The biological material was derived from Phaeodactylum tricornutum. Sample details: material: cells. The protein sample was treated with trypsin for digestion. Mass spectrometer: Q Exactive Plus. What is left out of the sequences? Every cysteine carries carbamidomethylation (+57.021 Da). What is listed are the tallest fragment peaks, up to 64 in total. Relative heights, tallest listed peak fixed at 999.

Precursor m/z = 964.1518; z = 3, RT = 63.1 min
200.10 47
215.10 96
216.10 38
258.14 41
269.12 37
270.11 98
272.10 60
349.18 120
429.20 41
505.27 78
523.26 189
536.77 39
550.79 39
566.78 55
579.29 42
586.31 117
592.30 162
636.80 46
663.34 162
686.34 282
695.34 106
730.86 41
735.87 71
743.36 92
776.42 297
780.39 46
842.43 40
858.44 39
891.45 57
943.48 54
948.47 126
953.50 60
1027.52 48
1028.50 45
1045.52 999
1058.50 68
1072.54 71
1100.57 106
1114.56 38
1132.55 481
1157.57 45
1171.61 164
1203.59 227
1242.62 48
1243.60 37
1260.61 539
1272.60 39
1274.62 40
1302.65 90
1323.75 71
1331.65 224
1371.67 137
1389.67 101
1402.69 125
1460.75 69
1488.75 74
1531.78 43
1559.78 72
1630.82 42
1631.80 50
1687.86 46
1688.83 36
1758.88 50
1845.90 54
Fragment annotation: 200.10 internal AAG; 215.10 b2; 216.10 internal GAS; 258.14 internal SVA; 270.11 internal PGD; 349.18 y3; 429.20 b4; 505.27 y5; 523.26 y11²⁺; 550.79 b10²⁺; 566.78 y12²⁺; 586.31 b11²⁺; 592.30 y6; 663.34 y7; 686.34 b13-H2O²⁺; 695.34 b13²⁺; 735.87 b14-H2O²⁺; 743.36 b7; 776.42 y8; 780.39 b15²⁺; 891.45 y9; 948.47 y10; 953.50 b9; 1027.52 y11-H2O; 1028.50 y11-NH3; 1045.52 y11; 1100.57 b10; 1132.55 y12; 1171.61 b11; 1203.59 y13; 1260.61 y14; 1302.65 b12; 1331.65 y15; 1371.67 b13-H2O; 1389.67 b13; 1402.69 y16; 1460.75 a14; 1488.75 b14; 1559.78 b15; 1630.82 b16; 1758.88 b18; 1845.90 b19
Match: VDVDTGRPLFAMSVAAGASPGDLASGVSSR [secure]
PTMs: none; Calculated mass: 2889.4291 Da; Explained intensity: 85%; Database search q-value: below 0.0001; Protein: Uncharacterized protein (PHATR_46710, B5Y3J4); Location: 217-246; Species: Phaeodactylum tricornutum; Observed mass: 2889.434 Da